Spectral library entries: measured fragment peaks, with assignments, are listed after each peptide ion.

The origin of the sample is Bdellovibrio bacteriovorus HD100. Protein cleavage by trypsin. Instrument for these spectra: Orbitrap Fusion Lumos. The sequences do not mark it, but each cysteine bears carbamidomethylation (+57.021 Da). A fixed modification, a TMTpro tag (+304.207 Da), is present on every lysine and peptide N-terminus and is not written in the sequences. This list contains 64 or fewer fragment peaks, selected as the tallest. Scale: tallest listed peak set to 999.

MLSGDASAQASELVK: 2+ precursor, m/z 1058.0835
226.8162 <329>, 226.8324 <107>, 230.1694 <195>, 232.1759 <36>, 305.2140 <166> intact tag, 388.2878 <33>, 408.2610 <119> a1, 436.2166 <46>, 436.2542 <693> b1, 440.2313 <54>
450.3159 <45>, 451.3188 <999> y1, 483.7469 <73>, 510.2599 <121>, 521.3425 <54> a2, 549.3381 <409> b2, 550.3870 <474> y2, 608.3760 <32> a3, 618.8105 <117>, 636.3694 <224> b3
653.3198 <37>, 663.4706 <329> y3, 686.2841 <27>, 693.3930 <64> b4, 745.4072 <31>, 784.9200 <28>, 792.5093 <153> y4, 808.3205 <37>, 808.4177 <765> b5, 879.4518 <194> b6
879.5474 <351> y5, 905.9777 <52>, 948.4748 <60> b7-H2O, 950.5820 <273> y6, 966.4856 <296> b7, 1019.5129 <89> b8-H2O, 1037.5205 <223> b8, 1049.0768 <190> precursor-H2O++, 1054.5480 <44>, 1078.6387 <112> y7
1137.5874 <48> a9, 1149.6754 <121> y8, 1165.5828 <292> b9, 1236.5906 <197>, 1305.6427 <67> b11-H2O, 1307.7484 <230> y10, 1323.6511 <117> b11, 1424.6957 <51> a12, 1434.6829 <86> b12-H2O, 1452.6886 <243> b12
1479.7954 <73> y12, 1547.7489 <37>, 1565.7797 <268> b13, 1566.8197 <221> y13, 1664.8481 <276> b14, 1679.9102 <117> y14, 1688.3613 <32>, 1810.9741 <41>, 1885.9845 <74>, 1942.0200 <78>
1953.0128 <41>, 1954.0256 <244>, 1956.0150 <220>, 1960.0470 <320>
Estimated confidence: 0.99

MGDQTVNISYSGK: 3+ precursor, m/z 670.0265
200.1390 <120> int NI-CO, 201.1234 <57> int TV, 214.1184 <87> int VN, 223.1074 <131> int SY-CO, 226.8114 <45>, 226.8273 <132>, 228.1340 <84> int NI, 230.1700 <84>, 251.1024 <64> int SY, 297.1554 <136> int TVN-H2O
304.6552 <47>, 305.2140 <93> intact tag, 313.1687 <52>, 315.1660 <120> int TVN, 368.6844 <79>, 396.2046 <110>, 401.1976 <66>, 409.7018 <94>, 410.2030 <772>, 410.6986 <70>
419.2082 <341>, 436.2547 <204> b1, 445.7393 <124>, 451.3200 <219> y1, 459.7372 <304>, 493.2771 <97> b2, 507.3391 <99>, 508.3413 <704> y2, 516.7581 <91>, 582.3057 <202>
594.3708 <149>, 595.3731 <999> y3, 607.3014 <57>, 608.3024 <537> b3, 617.3102 <60>, 625.3296 <89>, 735.3579 <81>, 736.3616 <621> b4, 757.4336 <57>, 758.4363 <483> y4
793.3813 <88>, 809.4156 <65> a5, 818.3961 <89>, 819.3986 <601> b5-H2O, 827.4579 <87> y5-H2O, 836.4064 <106>, 837.4089 <840> b5, 844.4641 <93>, 845.4679 <740> y5, 908.4837 <72> a6
918.4660 <104> b6-H2O, 923.9966 <51>, 926.0098 <55>, 935.4765 <50>, 936.4775 <392> b6, 952.5063 <64>, 958.5547 <64> y6, 1049.5190 <81>, 1050.5198 <523> b7, 1072.5945 <103> y7
1177.6317 <293>, 1181.6418 <130>, 1183.6515 <278>, 1232.6257 <76> b9-H2O
Estimated confidence: 0.99